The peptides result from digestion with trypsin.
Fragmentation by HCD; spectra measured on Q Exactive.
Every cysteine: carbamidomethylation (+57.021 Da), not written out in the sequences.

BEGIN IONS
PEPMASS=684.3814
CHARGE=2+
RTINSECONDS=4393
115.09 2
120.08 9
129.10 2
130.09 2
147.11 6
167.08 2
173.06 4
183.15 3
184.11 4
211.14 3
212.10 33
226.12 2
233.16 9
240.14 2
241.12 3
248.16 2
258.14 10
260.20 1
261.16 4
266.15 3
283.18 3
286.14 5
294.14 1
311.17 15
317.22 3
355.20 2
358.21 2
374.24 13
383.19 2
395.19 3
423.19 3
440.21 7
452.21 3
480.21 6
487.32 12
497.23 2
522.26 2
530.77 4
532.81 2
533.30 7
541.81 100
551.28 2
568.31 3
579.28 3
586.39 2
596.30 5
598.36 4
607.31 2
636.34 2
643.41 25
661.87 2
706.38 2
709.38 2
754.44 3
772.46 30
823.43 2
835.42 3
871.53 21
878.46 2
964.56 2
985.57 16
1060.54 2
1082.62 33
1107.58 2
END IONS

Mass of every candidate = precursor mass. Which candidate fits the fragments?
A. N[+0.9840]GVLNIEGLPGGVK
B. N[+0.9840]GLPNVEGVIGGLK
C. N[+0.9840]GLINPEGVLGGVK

B, that is, N[+0.9840]GLPNVEGVIGGLK. Matched fragment ions of the b and y series: 3 for A, 18 for B and 6 for C.

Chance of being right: 0.98
Matched peaks: 129.10 = y1-H2O, 130.09 = y1-NH3, 147.11 = y1, 173.06 = b2, 183.15 = LP-CO internal, 184.11 = PN-CO internal, 211.14 = LP internal, 212.10 = PN internal, 258.14 = a3, 260.20 = y2, 286.14 = b3, 311.17 = PNV internal, 317.22 = y3, 374.24 = y4, 383.19 = b4, 440.21 = PNVE internal, 480.21 = b5-NH3, 487.32 = y5, 497.23 = b5, 532.81 = y11-H2O++, 533.30 = y11-NH3++, 541.81 = y11++, 568.31 = a6, 579.28 = b6-NH3, 586.39 = y6, 596.30 = b6, 598.36 = y12++, 643.41 = y7, 754.44 = y8-H2O, 772.46 = y8, 871.53 = y9, 985.57 = y10, 1082.62 = y11